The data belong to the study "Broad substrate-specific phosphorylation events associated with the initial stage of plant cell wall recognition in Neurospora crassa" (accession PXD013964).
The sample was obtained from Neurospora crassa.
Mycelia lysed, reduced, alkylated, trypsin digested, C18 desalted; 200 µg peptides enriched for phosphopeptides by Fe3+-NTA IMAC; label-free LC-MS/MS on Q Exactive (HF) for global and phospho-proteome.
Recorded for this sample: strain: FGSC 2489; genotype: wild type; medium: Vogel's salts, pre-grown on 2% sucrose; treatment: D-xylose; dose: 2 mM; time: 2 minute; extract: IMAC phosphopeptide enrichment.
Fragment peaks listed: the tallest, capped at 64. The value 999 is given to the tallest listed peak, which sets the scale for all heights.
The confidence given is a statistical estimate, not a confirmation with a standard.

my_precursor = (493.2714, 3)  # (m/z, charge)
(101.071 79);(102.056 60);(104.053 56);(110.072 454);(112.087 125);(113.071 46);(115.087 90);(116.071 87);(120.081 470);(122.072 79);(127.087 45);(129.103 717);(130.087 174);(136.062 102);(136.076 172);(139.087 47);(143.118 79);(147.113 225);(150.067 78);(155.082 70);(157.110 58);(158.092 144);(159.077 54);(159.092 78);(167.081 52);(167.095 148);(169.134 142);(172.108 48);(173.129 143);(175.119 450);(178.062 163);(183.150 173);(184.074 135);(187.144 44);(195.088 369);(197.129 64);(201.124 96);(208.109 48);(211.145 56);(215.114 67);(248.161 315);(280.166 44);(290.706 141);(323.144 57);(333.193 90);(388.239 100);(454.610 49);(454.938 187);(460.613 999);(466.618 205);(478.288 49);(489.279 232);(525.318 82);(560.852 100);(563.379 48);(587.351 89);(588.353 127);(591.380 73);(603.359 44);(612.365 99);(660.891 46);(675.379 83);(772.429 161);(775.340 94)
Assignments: 175.119 is y1 +R, 388.239 is y4 +GVG, 489.279 is y5 +T, 588.353 is y6 +V, 675.379 is y7 +S, 772.429 is y8 +P, 157.110 is y1-18, 158.092 is y1-17, 215.114 is y2-17, 612.365 is y12-98^2, 127.087 is b2-17^2, 248.161 is b4-98^2, 525.318 is b10-98^2, 603.359 is b12-98^2, 460.613 is precursor-98^3, 112.087 is immonium R-17
Top hit: RLS(+79.97)RIPSVTGVGR
ID confidence: 0.98
Mods: phosphorylation on S3
Formula: C59H109N22O20P
Calculated mass: 1476.7926 Da
Explained intensity: 34%
Bond coverage: 6 of 12
Measured neutral mass: 1476.792 Da
Order not fixed by the main ion series: R1-I5, G10-G12